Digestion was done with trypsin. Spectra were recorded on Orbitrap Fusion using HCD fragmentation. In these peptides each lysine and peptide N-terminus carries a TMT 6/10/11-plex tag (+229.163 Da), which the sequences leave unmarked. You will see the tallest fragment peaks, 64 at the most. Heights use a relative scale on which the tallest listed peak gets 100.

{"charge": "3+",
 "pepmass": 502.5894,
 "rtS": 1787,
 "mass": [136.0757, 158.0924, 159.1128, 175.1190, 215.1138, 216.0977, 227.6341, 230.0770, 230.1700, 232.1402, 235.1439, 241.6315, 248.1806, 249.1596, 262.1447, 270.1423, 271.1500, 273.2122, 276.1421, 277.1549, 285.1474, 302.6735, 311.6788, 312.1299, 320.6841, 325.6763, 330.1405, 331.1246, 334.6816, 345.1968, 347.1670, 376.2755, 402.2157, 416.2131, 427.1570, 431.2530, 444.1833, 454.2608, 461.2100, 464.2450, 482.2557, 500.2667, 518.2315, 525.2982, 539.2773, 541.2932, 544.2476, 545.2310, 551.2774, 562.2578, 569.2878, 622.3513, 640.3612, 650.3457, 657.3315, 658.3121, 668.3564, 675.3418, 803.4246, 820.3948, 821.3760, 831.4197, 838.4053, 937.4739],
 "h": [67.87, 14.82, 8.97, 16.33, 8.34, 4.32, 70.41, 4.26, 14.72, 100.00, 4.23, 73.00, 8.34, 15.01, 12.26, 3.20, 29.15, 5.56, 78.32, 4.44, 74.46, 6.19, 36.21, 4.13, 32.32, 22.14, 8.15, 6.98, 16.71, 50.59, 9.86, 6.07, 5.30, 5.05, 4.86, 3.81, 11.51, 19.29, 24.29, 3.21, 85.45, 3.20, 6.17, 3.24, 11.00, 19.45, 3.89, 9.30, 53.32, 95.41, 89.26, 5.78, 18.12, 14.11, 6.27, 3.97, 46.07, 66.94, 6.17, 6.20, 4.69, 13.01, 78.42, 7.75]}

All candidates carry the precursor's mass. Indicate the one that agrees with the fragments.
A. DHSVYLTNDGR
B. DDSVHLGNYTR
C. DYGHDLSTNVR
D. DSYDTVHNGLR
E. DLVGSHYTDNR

A, sequence DHSVYLTNDGR.

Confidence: 0.99
Annotated peaks:
232.1402	y2+
562.2578	y5+
569.2878	b3+
482.2557	b2+
838.4053	y7+
276.1421	b3-H2O++
285.1474	b3++
241.6315	b2++
136.0757	imm. Y
675.3418	y6+
551.2774	b3-H2O+
345.1968	b1+
668.3564	b4+
461.2100	y4+
325.6763	b4-H2O++
541.2932	a3+
454.2608	a2+
640.3612	a4+
334.6816	b4++
175.1190	y1+
249.1596	internal YL-CO
158.0924	y1-NH3+
230.1700	intact tag
650.3457	b4-H2O+
831.4197	b5+
444.1833	y4-NH3+
347.1670	y3+
545.2310	y5-NH3+
215.1138	y2-NH3+
330.1405	y3-NH3+
937.4739	y8+
331.1246	internal TND
657.3315	y6-H2O+
820.3948	y7-H2O+
803.4246	a5+
416.2131	b5++
821.3760	y7-NH3+
277.1549	internal YL
216.0977	internal TN
230.0770	internal ND
658.3121	y6-NH3+
544.2476	y5-H2O+
464.2450	b2-H2O+